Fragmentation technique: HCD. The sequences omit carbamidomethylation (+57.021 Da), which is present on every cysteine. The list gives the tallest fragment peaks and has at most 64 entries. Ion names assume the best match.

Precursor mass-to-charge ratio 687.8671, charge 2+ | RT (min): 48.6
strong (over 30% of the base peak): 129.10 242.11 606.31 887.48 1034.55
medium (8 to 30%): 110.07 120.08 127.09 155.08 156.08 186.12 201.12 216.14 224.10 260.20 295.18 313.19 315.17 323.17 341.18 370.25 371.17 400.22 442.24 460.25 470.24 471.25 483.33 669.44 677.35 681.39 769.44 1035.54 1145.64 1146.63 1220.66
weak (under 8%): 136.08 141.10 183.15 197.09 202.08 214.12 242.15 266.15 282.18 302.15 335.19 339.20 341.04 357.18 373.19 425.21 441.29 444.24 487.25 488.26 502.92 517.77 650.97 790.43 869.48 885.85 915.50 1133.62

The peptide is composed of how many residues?
Its length is 14 residues.

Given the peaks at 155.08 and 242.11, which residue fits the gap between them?
Subtraction gives 87.03, which matches the residue mass of serine (S) (87.03).

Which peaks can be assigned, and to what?
| m/z | ion |
|---|---|
| 335.19 | y3 +KST |
| 606.31 | y6 +PSS |
| 677.35 | y7 +A |
| 790.43 | y8 +L |
| 887.48 | y9 +P |
| 444.24 | y9^2 |
| 1034.55 | y10 +F |
| 1133.62 | y11 +V |
| 1220.66 | y12 +S |
| 155.08 | b2 +GP |
| 242.11 | b3 +S |
| 341.18 | b4 +V |
| 488.26 | b5 +F |
| 869.48 | y9-18 |
| 224.10 | b3-18 |
| 323.17 | b4-18 |
| 470.24 | b5-18 |
| 127.09 | a2 |
| 214.12 | a3 |
| 313.19 | a4 |
| 460.25 | a5 |
| 282.18 | int. PLA |
| 400.22 | int. PSSK |
| 120.08 | immonium F |

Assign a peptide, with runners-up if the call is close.
GPSVFPLAPSSKST, almost certain

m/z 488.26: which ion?
Identity of m/z 488.26: b5 - the first 5 residues (GPSVF), charge 1+.

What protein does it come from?
Immunoglobulin gamma-1 heavy chain (P0DOX5), residues 124 to 137 (other genes whose proteins hold it: 1).

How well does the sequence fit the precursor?
Against the calculated m/z of 687.8668, the error is +0.4 ppm.